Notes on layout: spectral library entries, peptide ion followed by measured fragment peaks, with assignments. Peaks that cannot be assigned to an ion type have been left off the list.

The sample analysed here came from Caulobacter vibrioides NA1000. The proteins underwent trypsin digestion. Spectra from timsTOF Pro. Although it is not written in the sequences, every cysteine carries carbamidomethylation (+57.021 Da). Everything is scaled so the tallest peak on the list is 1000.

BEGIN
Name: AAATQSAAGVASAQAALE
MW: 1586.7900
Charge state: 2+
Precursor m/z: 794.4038
        mz  Abundance      label
   261.141         98         y2
   388.182         33   int ATQS
   403.215        102         y4
   425.222         42     b5-H2O
   443.222         61         b5
   512.253        190     b6-H2O
   583.280         34     b7-H2O
   584.292        177     y6-H2O
   601.296        261         b7
   654.319        176     b8-H2O
   672.329        105         b8
   729.358         61         b9
   760.383        196         y8
   811.410        104    b10-NH3
   828.419        405        b10
   881.442         75    b11-H2O
   899.449        221        b11
   916.469         97        y10
   968.478         94    b12-H2O
   986.488         57        b12
  1057.534         51        b13
  1256.622       1000        b15
  1327.666         59        b16
END
Assignment confidence: 0.99

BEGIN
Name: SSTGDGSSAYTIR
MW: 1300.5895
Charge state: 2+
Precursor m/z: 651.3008
        mz  Abundance      label
   274.102        104    int TGD
   288.200        114         y2
   552.308        169         y4
   555.260        723  y11-H2O++
   623.354        500         y5
   642.292        378 parent-H2O++
   710.381        516         y6
   797.412        267         y7
   854.433        876         y8
   969.446        624         y9
  1026.483        405        y10
  1127.532       1000        y11
END
Assignment confidence: 0.99

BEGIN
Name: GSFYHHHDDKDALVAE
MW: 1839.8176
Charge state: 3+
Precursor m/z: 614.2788
        mz  Abundance      label
   219.097         59         y2
   548.714         64       b9++
   608.275         44 parent-H2O+++
   625.291         54      y11++
   729.312         55         b6
   753.335         97  b13-H2O++
   803.364         75  b14-NH3++
   838.383        108  b15-H2O++
  1410.580        239        b12
  1495.675        612        a13
  1523.665        597        b13
  1549.692        153        y13
  1622.738        794        b14
  1665.773        613        a15
  1693.773        774        b15
  1696.779        150        y14
  1840.821       1000     parent
END
Assignment confidence: 0.99